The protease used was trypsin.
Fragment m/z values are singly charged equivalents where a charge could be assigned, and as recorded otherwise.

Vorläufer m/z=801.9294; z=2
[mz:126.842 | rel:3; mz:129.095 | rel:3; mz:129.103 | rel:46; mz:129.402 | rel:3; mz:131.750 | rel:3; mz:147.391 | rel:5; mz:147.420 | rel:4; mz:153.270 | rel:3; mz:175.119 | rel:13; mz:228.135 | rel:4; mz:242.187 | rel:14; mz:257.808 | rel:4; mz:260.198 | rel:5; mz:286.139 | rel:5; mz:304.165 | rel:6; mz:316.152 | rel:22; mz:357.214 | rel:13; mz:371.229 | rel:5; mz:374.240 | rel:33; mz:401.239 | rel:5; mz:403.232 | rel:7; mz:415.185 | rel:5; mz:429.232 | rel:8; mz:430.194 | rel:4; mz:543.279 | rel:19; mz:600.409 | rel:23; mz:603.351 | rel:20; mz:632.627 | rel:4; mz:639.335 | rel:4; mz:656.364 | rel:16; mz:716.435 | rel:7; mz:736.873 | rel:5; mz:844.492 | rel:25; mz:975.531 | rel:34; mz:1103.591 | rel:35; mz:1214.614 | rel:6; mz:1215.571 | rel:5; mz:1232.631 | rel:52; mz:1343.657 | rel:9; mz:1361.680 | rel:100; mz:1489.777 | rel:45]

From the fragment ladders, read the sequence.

Precursor: m/z 801.9294; charge: 2+; neutral mass: 1601.844 Da.

Reading the y ions from the C-terminus, with water plus a proton (19.018) as the start:
y1 175.119: +156.101 = R
y2 304.165: +129.046 = E
y3 403.232: +99.067 = V
y5 603.351: +200.119 = a gap that fits L/I + S, or T + V (order open)
y6 716.435: +113.084 = L/I
y7 844.492: +128.057 = Q
y8 975.531: +131.039 = M
y9 1103.591: +128.060 = Q
y10 1232.631: +129.040 = E
y11 1361.680: +129.049 = E
y12 1489.777: +128.097 = K
Last y ion to MH+: 113.07 = L/I

b series, read from the N-terminus, beginning at a proton (1.007):
b2 242.187: +241.180 = a gap that fits K + L/I (order open)
b3 371.229: +129.042 = E

Putting the steps together: LKEEQMQL<200.119>VER. This is not a full sequence. Each L may be isoleucine.

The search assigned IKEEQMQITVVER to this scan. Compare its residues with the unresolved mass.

200.119 Da is TV, whose residues add up to 200.116.
Peptide mass: 1601.845 Da (calculated).

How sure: 0.99
Annotation: y1 (175.119) | b2 (242.187) | y2 (304.165) | b3 (371.229) | y3 (403.232) | internal TVVE (429.232) | y5 (603.351) | y6 (716.435) | y12-NH3++ (736.873) | y7 (844.492) | y8 (975.531) | y9 (1103.591) | y10-H2O (1214.614) | y10 (1232.631) | y11-H2O (1343.657) | y11 (1361.680) | y12 (1489.777)